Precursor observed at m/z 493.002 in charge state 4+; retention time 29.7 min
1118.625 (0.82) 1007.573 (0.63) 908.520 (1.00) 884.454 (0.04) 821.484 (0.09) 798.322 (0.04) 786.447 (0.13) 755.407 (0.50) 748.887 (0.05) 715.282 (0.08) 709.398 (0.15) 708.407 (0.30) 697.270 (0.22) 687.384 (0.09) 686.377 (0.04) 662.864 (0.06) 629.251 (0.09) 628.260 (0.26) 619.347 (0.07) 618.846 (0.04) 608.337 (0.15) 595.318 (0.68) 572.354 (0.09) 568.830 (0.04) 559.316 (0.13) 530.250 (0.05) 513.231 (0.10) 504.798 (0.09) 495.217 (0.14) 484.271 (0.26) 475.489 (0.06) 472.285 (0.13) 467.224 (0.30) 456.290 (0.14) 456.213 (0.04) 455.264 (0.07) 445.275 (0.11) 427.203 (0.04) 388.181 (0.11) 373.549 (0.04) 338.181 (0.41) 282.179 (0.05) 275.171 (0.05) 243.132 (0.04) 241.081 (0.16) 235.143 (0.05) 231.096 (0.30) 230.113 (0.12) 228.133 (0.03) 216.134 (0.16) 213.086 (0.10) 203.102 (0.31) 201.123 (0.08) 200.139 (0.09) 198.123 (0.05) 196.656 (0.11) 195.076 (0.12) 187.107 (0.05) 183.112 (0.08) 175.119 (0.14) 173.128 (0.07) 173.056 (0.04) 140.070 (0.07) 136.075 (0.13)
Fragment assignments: 175.119 y1 +R | 338.181 y2 +Y | 467.224 y3 +E | 595.318 y4 +K | 708.407 y5 +I | 821.484 y6 +L | 908.520 y7 +S | 1007.573 y8 +V | 618.846 y10^2 +TQ | 1118.625 y9-NH3 | 559.316 y9-H2O^2 | 241.081 b2-H2O | 456.213 b4-H2O | 513.231 b5-H2O | 628.260 b6-H2O | 715.282 b7-H2O | 231.096 a2 | 173.056 int. GN[+0.9840] | 173.128 int. SL-CO | 183.112 int. SL-H2O | 187.107 int. VS | 198.123 int. SK-H2O | 200.139 int. QV-CO | 201.123 int. SL | 216.134 int. SK | 228.133 int. QV | 230.113 int. TQ | 388.181 int. SKGN[+0.9840] | 136.075 imm Y
Proposed sequence: EESKGN[+0.9840]STQVSLIKEYR
Chance of being right: 0.70
Could also be: EESKGNSTQ[+0.9840]VSLIKEYR 0.25
Same sequence; the site is what is uncertain.
Taxon: Sordaria macrospora
Precursor neutral mass: 1967.979 Da

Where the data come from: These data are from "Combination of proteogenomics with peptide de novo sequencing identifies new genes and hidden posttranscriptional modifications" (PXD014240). organism=Sordaria macrospora. Cleavage enzyme: trypsin.